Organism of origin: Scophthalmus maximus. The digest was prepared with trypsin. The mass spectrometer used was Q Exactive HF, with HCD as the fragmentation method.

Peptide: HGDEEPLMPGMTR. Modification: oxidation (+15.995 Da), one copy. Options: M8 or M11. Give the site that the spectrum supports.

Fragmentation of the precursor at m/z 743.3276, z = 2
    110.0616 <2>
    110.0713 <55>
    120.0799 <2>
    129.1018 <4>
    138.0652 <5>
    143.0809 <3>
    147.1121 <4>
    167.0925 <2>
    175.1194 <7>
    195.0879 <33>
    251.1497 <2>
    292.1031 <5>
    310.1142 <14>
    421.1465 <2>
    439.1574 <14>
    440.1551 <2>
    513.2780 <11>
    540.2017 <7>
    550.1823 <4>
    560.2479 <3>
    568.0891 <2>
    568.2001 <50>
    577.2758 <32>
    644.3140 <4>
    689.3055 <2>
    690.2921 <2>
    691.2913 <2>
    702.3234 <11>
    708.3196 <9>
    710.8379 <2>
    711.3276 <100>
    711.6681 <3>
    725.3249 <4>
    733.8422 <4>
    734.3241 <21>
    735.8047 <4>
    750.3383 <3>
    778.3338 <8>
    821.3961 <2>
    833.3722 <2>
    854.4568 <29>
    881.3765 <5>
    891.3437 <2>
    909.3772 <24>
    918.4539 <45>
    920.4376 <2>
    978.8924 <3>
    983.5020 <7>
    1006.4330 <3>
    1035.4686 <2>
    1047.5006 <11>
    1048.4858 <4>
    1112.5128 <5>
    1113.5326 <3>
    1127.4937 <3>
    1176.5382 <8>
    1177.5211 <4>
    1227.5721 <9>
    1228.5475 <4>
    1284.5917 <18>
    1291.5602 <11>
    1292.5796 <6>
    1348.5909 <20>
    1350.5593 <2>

HGDEEPLMPGM(+15.99)TR, modified at M11. M11 accounts for y5 at 577.2758, b8 at 909.3772 and b9 at 1006.4330, which M8 cannot do.

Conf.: 0.99
Peak annotations: prec-CH4SO²⁺ = 711.3276 | H immonium = 110.0713 | b5 = 568.2001 | y8 = 918.4539 | b2 = 195.0879 | y5 = 577.2758 | y8-CH4SO = 854.4568 | b8 = 909.3772 | prec-H2O²⁺ = 734.3241 | y12 = 1348.5909 | y12-CH4SO = 1284.5917 | b3 = 310.1142 | b4 = 439.1574 | y5-CH4SO = 513.2780 | y11 = 1291.5602 | y9 = 1047.5006 | y11-CH4SO = 1227.5721 | y6 = 708.3196 | y10 = 1176.5382 | b7 = 778.3338 | a5 = 540.2017 | y1 = 175.1194 | y9-CH4SO = 983.5020 | a8 = 881.3765 | b3-H2O = 292.1031 | b5-H2O = 550.1823 | y6-CH4SO = 644.3140 | y5-NH3 = 560.2479 | a7 = 750.3383 | b9 = 1006.4330 | y7 = 821.3961 | b4-H2O = 421.1465 | a2 = 167.0925 | y6-NH3 = 691.2913